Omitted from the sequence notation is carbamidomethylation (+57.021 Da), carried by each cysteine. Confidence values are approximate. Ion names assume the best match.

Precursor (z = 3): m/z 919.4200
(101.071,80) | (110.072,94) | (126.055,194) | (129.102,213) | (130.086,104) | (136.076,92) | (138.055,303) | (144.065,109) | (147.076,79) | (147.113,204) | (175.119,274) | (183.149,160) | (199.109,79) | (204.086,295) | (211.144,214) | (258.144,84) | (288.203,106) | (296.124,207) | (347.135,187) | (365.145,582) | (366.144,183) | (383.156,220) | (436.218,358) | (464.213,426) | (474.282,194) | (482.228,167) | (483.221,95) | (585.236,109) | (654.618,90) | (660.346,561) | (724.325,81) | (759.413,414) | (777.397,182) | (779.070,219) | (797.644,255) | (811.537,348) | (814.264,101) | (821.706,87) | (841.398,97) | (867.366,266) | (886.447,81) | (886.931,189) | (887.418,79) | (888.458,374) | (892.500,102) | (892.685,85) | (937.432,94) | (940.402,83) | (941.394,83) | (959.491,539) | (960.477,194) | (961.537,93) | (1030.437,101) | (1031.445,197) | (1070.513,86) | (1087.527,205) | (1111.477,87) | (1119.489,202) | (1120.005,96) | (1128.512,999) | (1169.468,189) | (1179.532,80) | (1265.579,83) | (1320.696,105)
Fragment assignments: 101.071 = immonium Q, 175.119 = y1, 199.109 = a2, 288.203 = y2, 296.124 = b3-18, 383.156 = b4-18, 436.218 = y7-17^2, 474.282 = y3, 482.228 = b5-18, 660.346 = y5, 724.325 = int. PPREED, 759.413 = y6, 888.458 = y7, 959.491 = y8, 1120.005 = y19-17^2, 1128.512 = y19^2
What it could be:
1) EPSSVPPREEDSENDQAEVGEWLR via the M+1 peak | fairly high, 90%
PTMs: none; Explained intensity: 38%; Cleavages seen: 8 of 23; Protein match: Putative protein SPATA31J1 (SPATA31J1, A6NFR6); Location: 61-84; Organism: Homo sapiens; Measured neutral mass: 2755.238 Da (M+1 peak)

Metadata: Sample organism: Homo sapiens. The sample: material: ejaculated spermatozoa. Proteins were cut into peptides with trypsin. Tandem mass spectra were obtained by HCD.